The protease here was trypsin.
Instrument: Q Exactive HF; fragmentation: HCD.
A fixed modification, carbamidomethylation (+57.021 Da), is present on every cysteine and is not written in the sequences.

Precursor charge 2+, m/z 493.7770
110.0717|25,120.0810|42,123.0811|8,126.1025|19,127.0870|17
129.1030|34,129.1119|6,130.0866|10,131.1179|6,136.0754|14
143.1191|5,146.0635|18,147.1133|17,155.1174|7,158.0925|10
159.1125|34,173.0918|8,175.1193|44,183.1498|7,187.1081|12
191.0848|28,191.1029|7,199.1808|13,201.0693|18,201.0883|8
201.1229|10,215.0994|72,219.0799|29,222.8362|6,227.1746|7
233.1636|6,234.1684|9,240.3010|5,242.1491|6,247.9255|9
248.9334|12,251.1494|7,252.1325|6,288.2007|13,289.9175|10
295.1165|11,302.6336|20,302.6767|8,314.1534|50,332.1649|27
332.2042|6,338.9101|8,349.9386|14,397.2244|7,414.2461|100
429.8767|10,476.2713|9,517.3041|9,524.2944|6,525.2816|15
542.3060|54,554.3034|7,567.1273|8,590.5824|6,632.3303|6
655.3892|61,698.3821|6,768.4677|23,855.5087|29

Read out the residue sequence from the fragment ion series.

At charge 2+, a precursor m/z of 493.7770 gives a neutral mass of 985.539 Da.

y series, C-terminal end first, starting from the mass of water plus a proton (19.018):
y1 175.1193: +156.1015 = R
y? 414.2461: +239.1268 = unidentified residues
y? 542.3060: +128.0599 = Q
y? 655.3892: +113.0832 = L/I
y? 768.4677: +113.0785 = L/I
y? 855.5087: +87.0410 = S
Last y ion to MH+: 131.04 = M

We read the b series from the N-terminus, starting from a proton (1.007):
b2 219.0799: +218.0726 = a gap that may be A + M(+15.99), or M + S (this step gives no order)
b3 332.1649: +113.0850 = L/I

These singly charged ions give only part of the sequence: MSLLQ<239.1268>R. Read L as L or I.

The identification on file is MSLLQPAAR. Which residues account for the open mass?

239.1268 Da is PAA, whose residues add up to 239.127.
Its calculated mass is 985.538 Da, and the precursor gives 985.539.

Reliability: 0.99
Explained peaks: y1 (175.1193); y4 (414.2461); y5 (542.3060); y6 (655.3892); y7 (768.4677); y8 (855.5087); b2 (219.0799); b3 (332.1649); y1-NH3 (158.0925); y4-NH3 (397.2244); y5-NH3 (525.2816); b2-H2O (201.0693); b3-H2O (314.1534); a2 (191.0848); int LL-CO (199.1808); int SL (201.1229); int LL (227.1746); int LQ (242.1491)